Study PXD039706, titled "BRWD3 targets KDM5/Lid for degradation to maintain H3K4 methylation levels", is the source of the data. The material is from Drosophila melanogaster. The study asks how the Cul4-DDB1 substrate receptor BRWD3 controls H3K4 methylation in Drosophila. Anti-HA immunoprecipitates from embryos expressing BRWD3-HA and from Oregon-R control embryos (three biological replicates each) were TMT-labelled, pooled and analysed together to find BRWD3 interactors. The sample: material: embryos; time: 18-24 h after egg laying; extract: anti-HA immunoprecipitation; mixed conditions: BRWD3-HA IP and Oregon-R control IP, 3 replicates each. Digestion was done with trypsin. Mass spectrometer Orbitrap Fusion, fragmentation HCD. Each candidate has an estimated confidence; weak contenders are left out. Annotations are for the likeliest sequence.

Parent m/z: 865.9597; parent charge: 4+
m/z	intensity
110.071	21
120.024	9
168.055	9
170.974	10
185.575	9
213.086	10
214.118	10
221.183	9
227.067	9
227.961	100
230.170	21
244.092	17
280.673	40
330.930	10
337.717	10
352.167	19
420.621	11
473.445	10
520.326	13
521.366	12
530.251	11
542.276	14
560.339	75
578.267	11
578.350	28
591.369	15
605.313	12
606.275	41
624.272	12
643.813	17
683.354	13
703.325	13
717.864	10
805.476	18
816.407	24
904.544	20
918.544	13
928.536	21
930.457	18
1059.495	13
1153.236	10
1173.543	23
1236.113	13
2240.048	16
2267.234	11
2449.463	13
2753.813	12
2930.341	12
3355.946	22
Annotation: whole tag (230.170); b3-CH4SO (542.276); y2-H2O (560.339); y2 (578.350); b3 (606.275); b4 (703.325); y4 (805.476); b5 (816.407); y5 (904.544); b6 (930.457); b7 (1059.495); b8 (1173.543)
Call: [TMT6plex]-NM[Oxidation]DPLNENIVSLLQGSQDPFVVNIW[Oxidation]K[TMT6plex]
Match confidence: 0.40
Also possible: -
Observed mass: 3459.810 Da